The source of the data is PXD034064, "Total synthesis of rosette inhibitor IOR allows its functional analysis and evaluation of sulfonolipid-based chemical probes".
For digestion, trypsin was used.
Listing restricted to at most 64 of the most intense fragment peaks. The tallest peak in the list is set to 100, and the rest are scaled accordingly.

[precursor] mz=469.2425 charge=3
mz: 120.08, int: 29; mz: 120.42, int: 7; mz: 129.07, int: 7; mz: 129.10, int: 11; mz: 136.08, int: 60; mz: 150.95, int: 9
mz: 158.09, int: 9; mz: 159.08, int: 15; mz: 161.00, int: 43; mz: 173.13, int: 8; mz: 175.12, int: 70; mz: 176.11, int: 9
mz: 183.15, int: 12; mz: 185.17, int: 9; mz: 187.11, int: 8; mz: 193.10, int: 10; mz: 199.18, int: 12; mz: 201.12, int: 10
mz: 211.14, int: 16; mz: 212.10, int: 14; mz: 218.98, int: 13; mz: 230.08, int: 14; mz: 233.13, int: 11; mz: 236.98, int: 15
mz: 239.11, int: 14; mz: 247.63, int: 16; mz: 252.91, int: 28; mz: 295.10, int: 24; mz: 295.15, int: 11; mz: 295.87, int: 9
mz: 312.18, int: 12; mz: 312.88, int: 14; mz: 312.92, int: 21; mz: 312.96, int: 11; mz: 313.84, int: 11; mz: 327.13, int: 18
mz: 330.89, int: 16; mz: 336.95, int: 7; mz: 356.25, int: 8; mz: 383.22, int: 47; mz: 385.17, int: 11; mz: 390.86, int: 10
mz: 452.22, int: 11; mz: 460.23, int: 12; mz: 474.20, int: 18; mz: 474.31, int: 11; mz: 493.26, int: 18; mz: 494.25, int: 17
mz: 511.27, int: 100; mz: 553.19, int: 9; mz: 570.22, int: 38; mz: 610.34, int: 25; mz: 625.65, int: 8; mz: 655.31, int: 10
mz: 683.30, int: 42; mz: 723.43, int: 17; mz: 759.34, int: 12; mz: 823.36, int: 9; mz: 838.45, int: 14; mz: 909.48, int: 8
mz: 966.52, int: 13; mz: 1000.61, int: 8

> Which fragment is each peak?
175.12 y1+, 312.18 y2+, 383.22 y3+, 511.27 y4+, 610.34 y5+, 723.43 y6+, 838.45 y7+, 909.48 y8+, 966.52 y9+, 211.14 b2+, 683.30 b7+, 158.09 y1-NH3+, 295.15 y2-NH3+, 493.26 y4-H2O+, 494.25 y4-NH3+, 247.63 y4-NH3++, 183.15 a2+, 655.31 a7+, 327.13 internal-PND, 570.22 internal-PNDGAD

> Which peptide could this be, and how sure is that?
LPNDGADLVQAHR (confident, 99%)

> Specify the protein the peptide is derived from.
Dynein heavy chain, cytoplasmic (PTSG_05192, F2UAS2, Salpingoeca rosetta), residues 969 to 981.

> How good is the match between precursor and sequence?
Against the calculated m/z of 469.2443, the error is -3.8 ppm.